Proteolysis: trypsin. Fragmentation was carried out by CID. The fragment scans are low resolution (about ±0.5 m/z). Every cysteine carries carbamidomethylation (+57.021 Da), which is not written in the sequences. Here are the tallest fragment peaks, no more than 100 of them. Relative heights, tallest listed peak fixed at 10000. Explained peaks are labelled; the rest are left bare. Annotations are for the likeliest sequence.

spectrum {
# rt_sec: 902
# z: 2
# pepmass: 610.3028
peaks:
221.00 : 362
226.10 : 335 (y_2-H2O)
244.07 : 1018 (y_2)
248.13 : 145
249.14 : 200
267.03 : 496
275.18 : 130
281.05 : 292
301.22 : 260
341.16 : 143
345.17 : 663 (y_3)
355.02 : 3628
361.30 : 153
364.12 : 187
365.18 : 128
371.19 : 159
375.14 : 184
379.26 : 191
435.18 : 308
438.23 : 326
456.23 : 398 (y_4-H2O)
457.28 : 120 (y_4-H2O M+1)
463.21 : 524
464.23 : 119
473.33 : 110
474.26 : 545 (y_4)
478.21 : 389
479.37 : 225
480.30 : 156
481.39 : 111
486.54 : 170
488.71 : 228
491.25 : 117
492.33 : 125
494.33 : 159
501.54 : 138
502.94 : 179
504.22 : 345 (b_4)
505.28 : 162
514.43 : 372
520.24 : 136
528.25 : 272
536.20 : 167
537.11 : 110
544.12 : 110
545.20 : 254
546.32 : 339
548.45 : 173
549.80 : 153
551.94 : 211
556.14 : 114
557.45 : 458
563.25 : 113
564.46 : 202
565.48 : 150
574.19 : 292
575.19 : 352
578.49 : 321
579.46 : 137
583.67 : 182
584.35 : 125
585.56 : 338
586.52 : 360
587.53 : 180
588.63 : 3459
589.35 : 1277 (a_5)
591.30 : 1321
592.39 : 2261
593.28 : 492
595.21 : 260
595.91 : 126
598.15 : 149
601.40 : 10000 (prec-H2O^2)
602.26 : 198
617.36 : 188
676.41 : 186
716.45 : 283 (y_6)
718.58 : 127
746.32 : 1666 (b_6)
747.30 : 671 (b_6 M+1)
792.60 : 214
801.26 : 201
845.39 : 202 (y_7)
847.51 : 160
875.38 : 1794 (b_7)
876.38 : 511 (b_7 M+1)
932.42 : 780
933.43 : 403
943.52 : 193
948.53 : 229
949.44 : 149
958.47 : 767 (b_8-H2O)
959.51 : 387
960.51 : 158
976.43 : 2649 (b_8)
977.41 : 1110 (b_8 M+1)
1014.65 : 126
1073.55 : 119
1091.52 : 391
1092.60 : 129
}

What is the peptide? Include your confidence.
SMRELEETPK (prob. 99%)

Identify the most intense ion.
The signal at m/z 601.40 corresponds to prec-H2O^2, namely the whole peptide after loss of water.